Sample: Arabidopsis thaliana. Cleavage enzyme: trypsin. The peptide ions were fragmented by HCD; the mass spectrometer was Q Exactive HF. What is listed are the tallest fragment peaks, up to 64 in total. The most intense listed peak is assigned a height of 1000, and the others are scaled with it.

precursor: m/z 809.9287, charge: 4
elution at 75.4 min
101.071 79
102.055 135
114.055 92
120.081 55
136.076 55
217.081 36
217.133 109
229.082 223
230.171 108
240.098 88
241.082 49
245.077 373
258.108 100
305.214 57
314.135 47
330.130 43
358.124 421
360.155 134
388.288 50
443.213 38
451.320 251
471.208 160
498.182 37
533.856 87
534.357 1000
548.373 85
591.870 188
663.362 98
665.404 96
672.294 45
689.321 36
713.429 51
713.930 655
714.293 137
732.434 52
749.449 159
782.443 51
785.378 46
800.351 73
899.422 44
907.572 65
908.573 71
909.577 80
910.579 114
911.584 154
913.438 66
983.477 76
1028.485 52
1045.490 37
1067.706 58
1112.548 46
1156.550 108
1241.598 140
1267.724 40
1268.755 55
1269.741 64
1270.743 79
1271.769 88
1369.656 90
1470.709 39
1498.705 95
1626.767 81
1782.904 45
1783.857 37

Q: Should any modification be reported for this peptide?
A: Yes. Modification(s): acetylation on the N-terminus, a TMTpro tag on K21 and a TMTpro tag on K22.

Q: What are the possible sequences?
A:
1. [+42.0106]-ADEINEIREEQEQLAPFDPSK[+304.2071]K[+304.2071] - almost certain, 99%

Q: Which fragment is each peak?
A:
101.071 → Imm-Q
102.055 → Imm-E
114.055 → b1
120.081 → Imm-F
217.081 → internal DE-CO
229.082 → b2
240.098 → internal EQ-H2O
245.077 → internal DE
258.108 → internal EQ
305.214 → intact tag
330.130 → a3
358.124 → b3
360.155 → internal PFD
443.213 → a4
451.320 → y1
471.208 → b4
534.357 → y4++
591.870 → y5++
665.404 → y6++
713.930 → y7++
714.293 → b6
749.449 → y8++
983.477 → b8
1067.706 → y4

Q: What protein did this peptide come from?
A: Eukaryotic translation initiation factor 2 subunit beta (EIF2B, Q41969), residues 2 to 23; it is shared, with other genes numbering 1.

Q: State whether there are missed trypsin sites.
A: 2 skipped, after R8 and K21.

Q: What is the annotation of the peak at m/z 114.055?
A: Ion b1 is the peak at m/z 114.055: the first residue (A), charge 1+.